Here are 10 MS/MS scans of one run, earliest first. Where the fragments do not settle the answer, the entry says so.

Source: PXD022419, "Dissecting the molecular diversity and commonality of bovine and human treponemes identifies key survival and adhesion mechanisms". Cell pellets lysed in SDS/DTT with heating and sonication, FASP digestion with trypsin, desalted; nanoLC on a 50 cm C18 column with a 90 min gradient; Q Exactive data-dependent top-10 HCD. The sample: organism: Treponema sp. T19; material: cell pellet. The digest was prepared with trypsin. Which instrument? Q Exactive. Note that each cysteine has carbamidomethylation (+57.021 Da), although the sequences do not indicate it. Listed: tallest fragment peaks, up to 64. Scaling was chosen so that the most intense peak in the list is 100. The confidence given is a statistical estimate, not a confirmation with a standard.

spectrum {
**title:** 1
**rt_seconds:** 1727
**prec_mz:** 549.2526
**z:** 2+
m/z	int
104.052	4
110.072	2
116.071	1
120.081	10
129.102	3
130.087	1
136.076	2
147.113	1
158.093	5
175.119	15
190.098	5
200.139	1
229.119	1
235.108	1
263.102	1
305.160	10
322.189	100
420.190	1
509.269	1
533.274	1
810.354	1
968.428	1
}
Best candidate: unassigned

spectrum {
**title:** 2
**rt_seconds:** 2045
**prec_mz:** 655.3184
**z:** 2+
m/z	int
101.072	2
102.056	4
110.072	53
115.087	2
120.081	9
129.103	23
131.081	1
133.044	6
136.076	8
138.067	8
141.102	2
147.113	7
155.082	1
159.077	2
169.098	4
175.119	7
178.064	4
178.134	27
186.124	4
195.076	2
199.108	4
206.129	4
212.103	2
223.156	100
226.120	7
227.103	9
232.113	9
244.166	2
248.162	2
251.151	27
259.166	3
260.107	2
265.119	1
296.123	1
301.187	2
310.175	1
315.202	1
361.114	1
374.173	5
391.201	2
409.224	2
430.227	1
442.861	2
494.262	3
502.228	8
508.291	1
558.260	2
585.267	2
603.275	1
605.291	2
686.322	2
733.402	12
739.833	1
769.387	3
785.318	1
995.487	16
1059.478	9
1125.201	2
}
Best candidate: HIPEFQM(ox)TYK (secure, 98%)
Assigned peaks:
- 147.11: y1
- 310.18: y2
- 558.26: y4
- 686.32: y5
- 1059.48: y8
- 251.15: b2
- 129.10: y1-H2O
- 494.26: y4-CH4SO
- 769.39: y6-CH4SO
- 995.49: y8-CH4SO
- 223.16: a2
- 199.11: int PE-CO
- 227.10: int PE
- 265.12: int TY
- 374.17: int PEF
- 502.23: int PEFQ
- 101.07: Imm-Q
- 102.06: Imm-E
- 110.07: Imm-H
- 120.08: Imm-F
- 136.08: Imm-Y

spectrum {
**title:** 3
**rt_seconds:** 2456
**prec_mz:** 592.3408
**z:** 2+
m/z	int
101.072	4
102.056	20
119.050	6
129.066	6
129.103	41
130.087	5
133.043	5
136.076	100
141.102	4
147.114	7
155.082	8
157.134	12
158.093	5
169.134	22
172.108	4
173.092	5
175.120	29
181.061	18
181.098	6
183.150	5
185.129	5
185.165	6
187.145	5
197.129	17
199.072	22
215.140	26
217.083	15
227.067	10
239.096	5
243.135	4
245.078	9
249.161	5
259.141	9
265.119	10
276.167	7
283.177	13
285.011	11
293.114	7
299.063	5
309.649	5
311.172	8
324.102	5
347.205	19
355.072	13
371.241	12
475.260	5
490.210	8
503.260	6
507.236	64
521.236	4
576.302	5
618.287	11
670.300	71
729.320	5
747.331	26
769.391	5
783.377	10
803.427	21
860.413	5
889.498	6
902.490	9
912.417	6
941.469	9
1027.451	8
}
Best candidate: ALPVNLTAEQK (probable, 90%)
Assigned peaks:
- 147.11: y1
- 475.26: y4
- 576.30: y5
- 803.43: y7
- 902.49: y8
- 185.13: b2
- 129.10: y1-H2O
- 130.09: y1-NH3
- 157.13: a2
- 101.07: Imm-Q
- 102.06: Imm-E
Probably co-isolated: EDPGKGYDELYCATR, 3+, precursor 591.93. Ions: y1 175.12, b2 245.08, y2 276.17, y3 347.21, y4 507.24, y5 670.30, b7 747.33, y8 1027.45

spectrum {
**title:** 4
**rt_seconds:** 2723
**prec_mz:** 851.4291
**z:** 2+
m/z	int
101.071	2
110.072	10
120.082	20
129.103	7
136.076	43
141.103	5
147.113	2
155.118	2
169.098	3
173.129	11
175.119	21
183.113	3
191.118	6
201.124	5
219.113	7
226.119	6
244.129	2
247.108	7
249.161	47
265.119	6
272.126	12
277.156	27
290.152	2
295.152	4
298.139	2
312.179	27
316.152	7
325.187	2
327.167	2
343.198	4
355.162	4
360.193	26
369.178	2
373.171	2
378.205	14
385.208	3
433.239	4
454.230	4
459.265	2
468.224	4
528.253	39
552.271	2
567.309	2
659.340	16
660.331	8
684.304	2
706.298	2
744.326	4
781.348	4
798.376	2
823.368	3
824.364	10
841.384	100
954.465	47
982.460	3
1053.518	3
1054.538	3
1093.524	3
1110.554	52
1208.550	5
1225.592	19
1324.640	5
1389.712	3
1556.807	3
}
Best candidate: LYTVDGVIPTDSEHR (secure, 99%)
Assigned peaks:
- 175.12: y1
- 312.18: y2
- 528.25: y4
- 744.33: y6
- 841.38: y7
- 954.47: y8
- 1053.52: y9
- 1110.55: y10
- 1225.59: y11
- 1324.64: y12
- 277.16: b2
- 378.21: b3
- 295.15: y2-NH3
- 823.37: y7-H2O
- 824.36: y7-NH3
- 1093.52: y10-NH3
- 1208.55: y11-NH3
- 360.19: b3-H2O
- 459.27: b4-H2O
- 249.16: a2
- 173.13: int TV-CO
- 183.11: int TV-H2O
- 201.12: int TV
- 247.11: int YT-H2O
- 265.12: int YT
- 272.13: int VDG
- 298.14: int TVD-H2O
- 316.15: int TVD
- 373.17: int TVDG
- 385.21: int DGVI
- 110.07: Imm-H
- 136.08: Imm-Y

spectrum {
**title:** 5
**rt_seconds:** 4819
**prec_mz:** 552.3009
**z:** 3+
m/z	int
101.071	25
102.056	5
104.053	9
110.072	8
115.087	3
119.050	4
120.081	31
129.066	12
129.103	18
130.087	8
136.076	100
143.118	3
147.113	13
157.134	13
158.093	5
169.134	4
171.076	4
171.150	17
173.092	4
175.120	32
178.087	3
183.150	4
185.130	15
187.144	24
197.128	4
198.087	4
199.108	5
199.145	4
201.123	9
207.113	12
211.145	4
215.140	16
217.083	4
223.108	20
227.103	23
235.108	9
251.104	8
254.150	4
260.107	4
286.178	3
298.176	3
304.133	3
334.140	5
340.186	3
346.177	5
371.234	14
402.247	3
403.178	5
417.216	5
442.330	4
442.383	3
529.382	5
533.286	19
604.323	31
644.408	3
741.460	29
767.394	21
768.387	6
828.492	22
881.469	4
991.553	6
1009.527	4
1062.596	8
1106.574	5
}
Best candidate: GASYTLAYSPDLLKR (secure, 99%)
Assigned peaks:
- 175.12: y1
- 529.38: y4
- 644.41: y5
- 741.46: y6
- 371.23: y6++
- 828.49: y7
- 991.55: y8
- 1062.60: y9
- 129.07: b2
- 158.09: y1-NH3
- 198.09: b3-H2O
- 101.07: a2
- 286.18: int TLA
- 136.08: Imm-Y

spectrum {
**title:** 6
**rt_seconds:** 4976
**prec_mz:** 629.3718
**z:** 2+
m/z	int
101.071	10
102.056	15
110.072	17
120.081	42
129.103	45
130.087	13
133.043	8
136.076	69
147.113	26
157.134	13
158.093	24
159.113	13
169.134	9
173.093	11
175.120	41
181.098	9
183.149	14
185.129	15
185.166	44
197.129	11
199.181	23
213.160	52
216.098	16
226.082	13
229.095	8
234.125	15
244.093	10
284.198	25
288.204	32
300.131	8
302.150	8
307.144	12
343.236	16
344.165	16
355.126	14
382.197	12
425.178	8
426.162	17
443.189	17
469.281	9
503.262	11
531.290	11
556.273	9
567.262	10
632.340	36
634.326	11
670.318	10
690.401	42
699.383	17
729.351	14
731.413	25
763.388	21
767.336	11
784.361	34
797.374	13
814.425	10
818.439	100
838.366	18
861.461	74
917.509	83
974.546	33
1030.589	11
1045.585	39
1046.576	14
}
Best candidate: VLAIGNPFGLTR (probable, 90%)
Assigned peaks:
- 175.12: y1
- 690.40: y6
- 861.46: y8
- 974.55: y9
- 1045.59: y10
- 213.16: b2
- 284.20: b3
- 158.09: y1-NH3
- 185.17: a2
- 302.15: int PFG
- 120.08: Imm-F
Probably co-isolated: QNEALNNALVSVTNELR, 3+, precursor 629.00. Ions: y2 288.20, b4 443.19, y4 531.29, b5 556.27, y5 632.34, b6 670.32, y6 731.41, b7 784.36, y7 818.44, y8 917.51, y9 1030.59

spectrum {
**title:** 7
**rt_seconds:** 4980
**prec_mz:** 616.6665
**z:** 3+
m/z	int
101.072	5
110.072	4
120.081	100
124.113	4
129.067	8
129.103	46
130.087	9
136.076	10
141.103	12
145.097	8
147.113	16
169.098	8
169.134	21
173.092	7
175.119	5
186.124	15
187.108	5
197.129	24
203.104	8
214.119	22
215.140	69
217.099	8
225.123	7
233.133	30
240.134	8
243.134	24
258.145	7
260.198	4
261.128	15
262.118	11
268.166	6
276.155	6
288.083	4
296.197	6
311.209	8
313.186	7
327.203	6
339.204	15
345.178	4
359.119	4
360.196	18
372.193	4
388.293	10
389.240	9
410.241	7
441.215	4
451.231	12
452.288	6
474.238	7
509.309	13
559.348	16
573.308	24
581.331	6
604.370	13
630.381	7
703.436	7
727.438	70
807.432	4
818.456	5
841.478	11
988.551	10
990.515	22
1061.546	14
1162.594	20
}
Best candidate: M(ox)LVNVLTAGDDVSEKLK (secure, 99%)
Assigned peaks:
- 147.11: y1
- 260.20: y2
- 388.29: y3
- 604.37: y5
- 703.44: y6
- 818.46: y7
- 990.52: y9
- 1061.55: y10
- 1162.59: y11
- 261.13: b2
- 360.20: b3
- 474.24: b4
- 573.31: b5
- 129.10: y1-H2O
- 130.09: y1-NH3
- 197.13: b2-CH4SO
- 296.20: b3-CH4SO
- 410.24: b4-CH4SO
- 509.31: b5-CH4SO
- 233.13: a2
- 288.08: int GDD
- 313.19: int VNV
- 327.20: int LVN
- 345.18: int SEK
- 359.12: int AGDD

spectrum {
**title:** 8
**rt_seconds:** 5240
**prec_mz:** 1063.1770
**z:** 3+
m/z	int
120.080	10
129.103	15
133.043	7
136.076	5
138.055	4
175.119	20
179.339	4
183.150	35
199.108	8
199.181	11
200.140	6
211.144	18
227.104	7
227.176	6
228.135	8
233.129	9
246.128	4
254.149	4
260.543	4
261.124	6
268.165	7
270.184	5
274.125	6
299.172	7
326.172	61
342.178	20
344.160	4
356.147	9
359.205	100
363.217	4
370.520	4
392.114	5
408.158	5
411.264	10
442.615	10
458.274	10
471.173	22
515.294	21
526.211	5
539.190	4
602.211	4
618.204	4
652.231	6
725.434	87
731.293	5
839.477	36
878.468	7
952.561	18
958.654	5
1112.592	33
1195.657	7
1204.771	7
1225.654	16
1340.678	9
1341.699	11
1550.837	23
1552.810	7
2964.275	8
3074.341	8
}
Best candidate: ILPEEDM(ox)PYMEDGTPLDICLNPLGVPSR (uncertain, 50%); ILPEEDMPYM(ox)EDGTPLDICLNPLGVPSR (uncertain, 40%)
The peaks do not settle the modification site.
Assigned peaks for the first candidate:
- 175.12: y1
- 359.21: y3
- 458.27: y4
- 515.29: y5
- 725.43: y7
- 363.22: y7++
- 839.48: y8
- 952.56: y9
- 1112.59: y10
- 1550.84: y14
- 227.18: b2
- 342.18: y3-NH3
- 199.18: a2
- 183.15: int LP-CO
- 199.11: int TP
- 200.14: int LN-CO
- 211.14: int LP
- 227.10: int PE
- 228.14: int LN
- 233.13: int PY-CO
- 246.13: int IC-CO
- 254.15: int GVP
- 261.12: int PY
- 268.17: int PLG
- 270.18: int LGV
- 274.13: int IC
- 326.17: int PLD
- 356.15: int PEE
- 392.11: int EDM(ox)
- 408.16: int M(ox)PY
- 471.17: int PEED
- 133.04: Imm-C(cam)
- 136.08: Imm-Y

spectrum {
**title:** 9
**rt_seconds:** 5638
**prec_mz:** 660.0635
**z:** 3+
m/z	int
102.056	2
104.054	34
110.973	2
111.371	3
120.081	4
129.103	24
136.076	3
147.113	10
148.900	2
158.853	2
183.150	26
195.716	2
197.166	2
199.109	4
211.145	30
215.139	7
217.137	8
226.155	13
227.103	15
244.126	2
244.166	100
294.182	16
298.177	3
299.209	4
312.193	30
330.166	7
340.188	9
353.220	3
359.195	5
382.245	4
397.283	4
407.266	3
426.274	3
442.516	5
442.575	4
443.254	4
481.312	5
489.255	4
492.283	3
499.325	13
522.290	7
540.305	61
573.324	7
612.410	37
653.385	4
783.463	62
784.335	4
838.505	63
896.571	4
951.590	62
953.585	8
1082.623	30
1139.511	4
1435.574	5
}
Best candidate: KGITVLPEIMIPLTIDPK (secure, 99%)
Assigned peaks:
- 147.11: y1
- 244.17: y2
- 359.20: y3
- 573.32: y5
- 783.46: y7
- 299.21: b3
- 499.33: b5
- 612.41: b6
- 838.51: b8
- 951.59: b9
- 1082.62: b10
- 129.10: y1-H2O
- 226.16: y2-H2O
- 382.25: b4-H2O
- 481.31: b5-H2O
- 183.15: int LP-CO
- 199.11: int PE-CO
- 211.15: int LP
- 215.14: int IT
- 227.10: int PE
- 294.18: int PLT-H2O
- 312.19: int PLT
- 330.17: int TID
- 340.19: int LPE
- 443.25: int LTID
- 540.31: int PLTID
- 102.06: Imm-E
- 104.05: Imm-M

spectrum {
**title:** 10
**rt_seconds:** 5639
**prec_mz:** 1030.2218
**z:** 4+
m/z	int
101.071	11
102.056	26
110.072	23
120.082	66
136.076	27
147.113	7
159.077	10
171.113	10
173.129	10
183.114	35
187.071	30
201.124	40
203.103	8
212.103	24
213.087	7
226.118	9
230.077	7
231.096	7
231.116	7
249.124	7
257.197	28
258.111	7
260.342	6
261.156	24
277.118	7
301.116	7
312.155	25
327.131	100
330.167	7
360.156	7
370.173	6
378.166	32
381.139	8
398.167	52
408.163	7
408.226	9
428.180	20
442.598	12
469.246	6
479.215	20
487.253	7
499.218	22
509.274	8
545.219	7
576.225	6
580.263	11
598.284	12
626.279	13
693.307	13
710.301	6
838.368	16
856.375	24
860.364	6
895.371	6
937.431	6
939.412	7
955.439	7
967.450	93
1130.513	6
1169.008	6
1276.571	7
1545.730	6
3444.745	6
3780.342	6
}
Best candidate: VTEFTDYVTPNDAVETGEQFANFFQHVPYM(ox)DTFNK (probable, 90%)
Assigned peaks:
- 147.11: y1
- 261.16: y2
- 408.23: y3
- 509.27: y4
- 1130.51: y9
- 201.12: b2
- 330.17: b3
- 693.31: b6
- 856.38: b7
- 955.44: b8
- 967.45: y8-CH4SO
- 183.11: b2-H2O
- 312.16: b3-H2O
- 838.37: b7-H2O
- 937.43: b8-H2O
- 173.13: a2
- 301.12: int NDA
- 327.13: int PND
- 360.16: int TEF-H2O
- 378.17: int TEF
- 398.17: int PNDA
- 408.16: int PYM(ox)
- 428.18: int TPND
- 479.22: int TEFT
- 626.28: int PNDAVE
- 101.07: Imm-Q
- 102.06: Imm-E
- 110.07: Imm-H
- 120.08: Imm-F
- 136.08: Imm-Y